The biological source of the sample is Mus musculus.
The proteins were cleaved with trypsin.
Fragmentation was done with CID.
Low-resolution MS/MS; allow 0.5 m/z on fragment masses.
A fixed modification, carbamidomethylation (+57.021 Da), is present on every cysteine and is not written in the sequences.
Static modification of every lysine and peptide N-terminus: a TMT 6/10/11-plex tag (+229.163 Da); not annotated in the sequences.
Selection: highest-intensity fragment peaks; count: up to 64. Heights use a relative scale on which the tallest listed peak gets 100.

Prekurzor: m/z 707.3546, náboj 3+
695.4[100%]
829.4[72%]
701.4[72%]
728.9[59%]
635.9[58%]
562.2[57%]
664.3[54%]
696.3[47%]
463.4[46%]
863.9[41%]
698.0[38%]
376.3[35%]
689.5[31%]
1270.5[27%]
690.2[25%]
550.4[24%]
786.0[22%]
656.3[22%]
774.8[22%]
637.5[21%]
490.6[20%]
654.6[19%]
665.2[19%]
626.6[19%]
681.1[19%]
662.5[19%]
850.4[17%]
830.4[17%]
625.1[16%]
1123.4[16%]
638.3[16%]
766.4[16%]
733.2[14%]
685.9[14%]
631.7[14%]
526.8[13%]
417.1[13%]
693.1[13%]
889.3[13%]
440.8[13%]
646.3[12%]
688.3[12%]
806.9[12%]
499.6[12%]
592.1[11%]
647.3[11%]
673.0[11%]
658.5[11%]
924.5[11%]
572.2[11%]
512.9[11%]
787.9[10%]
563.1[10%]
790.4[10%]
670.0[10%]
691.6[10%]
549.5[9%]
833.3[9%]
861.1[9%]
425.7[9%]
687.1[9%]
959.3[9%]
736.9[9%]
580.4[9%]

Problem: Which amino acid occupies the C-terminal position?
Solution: K, lysine.

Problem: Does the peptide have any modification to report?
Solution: None.

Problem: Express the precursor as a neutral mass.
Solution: Multiplying (m/z − 1.00728) by 3 gives a neutral mass of 2119.042 Da.

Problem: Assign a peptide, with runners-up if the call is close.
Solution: YDPQFGDAFWNSSK
Match probability: 0.99

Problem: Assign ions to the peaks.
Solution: 376.3 = y1 | 463.4 = y2 | 550.4 = y3 | 664.3 = y4 | 850.4 = y5 | 806.9 = y12 2+ | 733.2 = b4 | 526.8 = b7 2+ | 1123.4 = b8 | 562.2 = b8 2+ | 1270.5 = b9 | 635.9 = b9 2+ | 728.9 = b10 2+ | 786.0 = b11 2+ | 829.4 = b12 2+ | 646.3 = y4-H2O | 701.4 = prec-H2O 3+ | 665.2 = y4 13C

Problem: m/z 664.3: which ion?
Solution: The signal at m/z 664.3 is annotated y4: the last 4 residues (NSSK), charge 1+.

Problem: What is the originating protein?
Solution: Glycerol-3-phosphate acyltransferase 4 (Gpat4, Q8K2C8), residues 352 to 365.